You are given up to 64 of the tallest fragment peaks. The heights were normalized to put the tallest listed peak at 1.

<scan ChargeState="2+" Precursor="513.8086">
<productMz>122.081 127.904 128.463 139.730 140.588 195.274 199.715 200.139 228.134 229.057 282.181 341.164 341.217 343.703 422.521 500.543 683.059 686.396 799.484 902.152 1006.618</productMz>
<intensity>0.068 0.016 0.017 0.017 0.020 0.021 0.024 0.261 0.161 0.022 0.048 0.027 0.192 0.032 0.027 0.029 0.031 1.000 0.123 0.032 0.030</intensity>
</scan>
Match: NLIPLFGPR
Posterior probability: 0.90
Formula: C49H79N13O11
Error: +0.4 ppm
Backbone bonds with an ion: 2 of 8
Species: Arabidopsis thaliana
Observed mass: 1025.603 Da
Residues the ladder does not order: N1-L2, P4-R9
Labelled peaks:
* 200.139 = a2
* 228.134 = b2
* 341.217 = b3
* 343.703 = y6^2
* 686.396 = y6
* 799.484 = y7

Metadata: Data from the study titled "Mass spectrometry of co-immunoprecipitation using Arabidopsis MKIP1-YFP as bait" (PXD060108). The specimen is from Arabidopsis thaliana. Recorded for this sample: strain: Col-0; extract: anti-YFP co-immunoprecipitate. The digest was prepared with trypsin. Mass spectrometer used: Q Exactive. Fragment peaks have been charge-reduced to 1+ wherever their charge could be determined.